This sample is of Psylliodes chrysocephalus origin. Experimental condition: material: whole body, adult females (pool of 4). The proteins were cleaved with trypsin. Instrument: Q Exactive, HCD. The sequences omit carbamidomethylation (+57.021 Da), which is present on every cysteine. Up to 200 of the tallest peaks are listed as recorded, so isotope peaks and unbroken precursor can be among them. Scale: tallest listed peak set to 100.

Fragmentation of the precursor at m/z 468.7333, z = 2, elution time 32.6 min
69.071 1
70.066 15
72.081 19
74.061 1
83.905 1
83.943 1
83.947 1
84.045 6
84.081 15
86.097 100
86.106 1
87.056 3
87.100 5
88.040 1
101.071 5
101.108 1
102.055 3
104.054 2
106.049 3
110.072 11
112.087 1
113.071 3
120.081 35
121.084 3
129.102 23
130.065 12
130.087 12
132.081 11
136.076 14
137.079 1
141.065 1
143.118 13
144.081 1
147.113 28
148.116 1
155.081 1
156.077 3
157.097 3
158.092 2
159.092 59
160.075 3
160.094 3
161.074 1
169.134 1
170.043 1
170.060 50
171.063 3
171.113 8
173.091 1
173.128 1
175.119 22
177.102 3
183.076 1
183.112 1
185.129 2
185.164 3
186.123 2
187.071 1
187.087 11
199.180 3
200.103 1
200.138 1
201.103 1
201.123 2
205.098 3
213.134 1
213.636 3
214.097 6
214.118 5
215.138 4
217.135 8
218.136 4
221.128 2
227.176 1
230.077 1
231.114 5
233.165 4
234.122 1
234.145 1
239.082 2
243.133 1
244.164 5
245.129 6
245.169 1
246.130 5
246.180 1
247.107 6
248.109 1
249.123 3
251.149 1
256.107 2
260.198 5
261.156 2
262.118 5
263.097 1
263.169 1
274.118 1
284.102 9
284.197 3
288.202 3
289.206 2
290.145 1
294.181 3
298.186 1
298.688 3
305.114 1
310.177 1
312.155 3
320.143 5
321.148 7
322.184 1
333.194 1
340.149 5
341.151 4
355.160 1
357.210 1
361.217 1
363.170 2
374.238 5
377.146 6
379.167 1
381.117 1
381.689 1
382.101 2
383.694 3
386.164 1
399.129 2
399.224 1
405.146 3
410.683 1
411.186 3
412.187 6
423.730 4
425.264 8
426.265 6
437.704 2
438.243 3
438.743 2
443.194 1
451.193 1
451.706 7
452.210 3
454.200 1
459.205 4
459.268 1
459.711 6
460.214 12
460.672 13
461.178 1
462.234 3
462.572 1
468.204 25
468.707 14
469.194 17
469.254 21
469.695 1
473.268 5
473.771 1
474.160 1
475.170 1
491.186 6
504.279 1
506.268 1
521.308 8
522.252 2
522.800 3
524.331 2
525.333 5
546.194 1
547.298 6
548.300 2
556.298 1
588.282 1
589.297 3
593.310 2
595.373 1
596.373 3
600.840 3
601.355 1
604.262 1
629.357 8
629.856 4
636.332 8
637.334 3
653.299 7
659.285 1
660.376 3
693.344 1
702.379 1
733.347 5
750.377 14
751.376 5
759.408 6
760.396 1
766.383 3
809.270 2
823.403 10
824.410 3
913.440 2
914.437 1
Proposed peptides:
  WNDFNIK | 0.99
Monoisotopic mass: 935.4501 Da
Precursor mass error: +2.1 ppm
Intensity explained: 37%
Protein's organism: Psylliodes chrysocephalus
Order not fixed by the main ion series: none
Peak labels:
147.113	y1 +K
260.198	y2 +I
374.238	y3 +N
521.308	y4 +F
261.156	y4++
636.332	y5 +D
750.377	y6 +N
129.102	y1-H2O
130.087	y1-NH3
357.210	y3-NH3
504.279	y4-NH3
733.347	y6-NH3
284.102	b2-NH3
399.129	b3-NH3
546.194	b4-NH3
460.214	precursor-NH3++
377.146	NDF internal
491.186	NDFN internal
84.081	immonium K-NH3
86.097	immonium L/I
87.056	immonium N
88.040	immonium D
101.108	immonium K
120.081	immonium F
159.092	immonium W
87.100	immonium L/I isotope
121.084	immonium F isotope
148.116	y1 isotope
160.094	immonium W isotope
637.334	y5 isotope
751.376	y6 isotope